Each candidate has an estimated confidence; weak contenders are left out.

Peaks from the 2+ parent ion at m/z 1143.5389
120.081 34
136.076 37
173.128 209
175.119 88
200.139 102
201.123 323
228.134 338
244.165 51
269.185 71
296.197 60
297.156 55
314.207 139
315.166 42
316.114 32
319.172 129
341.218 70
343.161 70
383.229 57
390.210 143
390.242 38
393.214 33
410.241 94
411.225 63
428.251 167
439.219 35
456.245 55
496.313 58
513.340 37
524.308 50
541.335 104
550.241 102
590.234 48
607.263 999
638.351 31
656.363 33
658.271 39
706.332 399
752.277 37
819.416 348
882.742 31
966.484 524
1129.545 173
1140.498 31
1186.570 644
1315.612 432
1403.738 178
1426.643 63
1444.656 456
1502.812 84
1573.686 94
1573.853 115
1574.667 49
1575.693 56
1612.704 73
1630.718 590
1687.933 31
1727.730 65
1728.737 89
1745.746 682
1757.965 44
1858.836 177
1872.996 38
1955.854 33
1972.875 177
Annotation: 175.119 (y1 +R); 319.172 (y3 +GS); 390.210 (y4 +A); 550.241 (y5 +C(cam)); 607.263 (y6 +G); 706.332 (y7 +V); 819.416 (y8 +L); 966.484 (y9 +F); 1129.545 (y10 +Y); 1186.570 (y11 +G); 1315.612 (y12 +E); 1444.656 (y13 +E); 1573.686 (y14 +E); 1630.718 (y15 +G); 1745.746 (y16 +D); 1858.836 (y17 +L); 1972.875 (y18 +N); 201.123 (b2 +SL); 314.207 (b3 +I); 428.251 (b4 +N); 541.335 (b5 +L); 656.363 (b6 +D); 590.234 (y6-17); 1426.643 (y13-18); 1612.704 (y15-18); 1727.730 (y16-18); 1955.854 (y18-17); 296.197 (b3-18); 410.241 (b4-18); 411.225 (b4-17); 524.308 (b5-17); 638.351 (b6-18); 1140.498 (b11-17); 173.128 (a2); 513.340 (a5); 200.139 (internal-IN-28); 228.134 (internal-IN); 316.114 (internal-GEE); 341.218 (internal-LIN); 343.161 (internal-NLD); 456.245 (internal-INLD); 120.081 (immonium F); 136.076 (immonium Y); 1574.667 (y14 iso1); 1575.693 (y14 iso2); 1728.737 (y16-18 iso1)
Suggested sequence: SLINLDGEEEGYFLVGC(cam)AGSR
Confidence: 0.99
Next best: none in contention
Elemental formula: C98H152N26O35S
Backbone bonds with an ion: 18 of 20

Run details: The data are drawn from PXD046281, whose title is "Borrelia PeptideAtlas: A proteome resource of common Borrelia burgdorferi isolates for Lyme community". The sample was obtained from Borreliella burgdorferi. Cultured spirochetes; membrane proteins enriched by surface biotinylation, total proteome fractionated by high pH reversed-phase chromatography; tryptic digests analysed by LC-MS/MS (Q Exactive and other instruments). Sample conditions: run type: fraction series; strain: B31-5A4; extract: total proteome, high pH reversed-phase fractionation; fraction: fraction 1.